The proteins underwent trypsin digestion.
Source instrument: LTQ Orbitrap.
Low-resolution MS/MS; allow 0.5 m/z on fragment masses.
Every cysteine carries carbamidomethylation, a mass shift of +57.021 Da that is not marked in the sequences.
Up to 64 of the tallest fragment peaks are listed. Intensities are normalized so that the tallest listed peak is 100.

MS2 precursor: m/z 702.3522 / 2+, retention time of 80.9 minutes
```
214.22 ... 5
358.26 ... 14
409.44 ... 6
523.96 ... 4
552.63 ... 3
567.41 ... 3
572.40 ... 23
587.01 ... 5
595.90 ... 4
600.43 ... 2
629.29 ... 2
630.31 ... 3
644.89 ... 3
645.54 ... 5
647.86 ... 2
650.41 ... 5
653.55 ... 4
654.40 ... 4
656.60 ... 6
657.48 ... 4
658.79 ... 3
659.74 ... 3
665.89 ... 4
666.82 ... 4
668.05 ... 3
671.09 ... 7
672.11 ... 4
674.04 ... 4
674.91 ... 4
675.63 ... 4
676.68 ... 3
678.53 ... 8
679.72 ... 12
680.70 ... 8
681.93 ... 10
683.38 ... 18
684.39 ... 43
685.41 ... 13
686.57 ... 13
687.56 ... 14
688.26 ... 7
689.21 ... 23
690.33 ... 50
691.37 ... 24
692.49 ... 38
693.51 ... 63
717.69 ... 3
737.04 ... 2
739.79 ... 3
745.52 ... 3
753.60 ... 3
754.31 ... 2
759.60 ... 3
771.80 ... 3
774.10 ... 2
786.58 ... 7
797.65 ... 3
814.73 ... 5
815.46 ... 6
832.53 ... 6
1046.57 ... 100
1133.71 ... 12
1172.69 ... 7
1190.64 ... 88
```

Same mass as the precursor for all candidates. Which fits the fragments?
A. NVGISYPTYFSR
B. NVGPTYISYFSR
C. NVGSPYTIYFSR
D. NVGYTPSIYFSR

The answer is C.

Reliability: 99%
Ion assignments: [(214.22, "b2"), (358.26, "b4"), (409.44, "y3"), (523.96, "y8++"), (567.41, "y9++"), (572.40, "y4"), (595.90, "y10++"), (600.43, "b6-H2O"), (645.54, "y11++"), (685.41, "y5"), (693.51, "parent-H2O++"), (786.58, "y6"), (815.46, "b8-NH3"), (832.53, "b8"), (1046.57, "y8"), (1133.71, "y9"), (1172.69, "y10-H2O"), (1190.64, "y10")]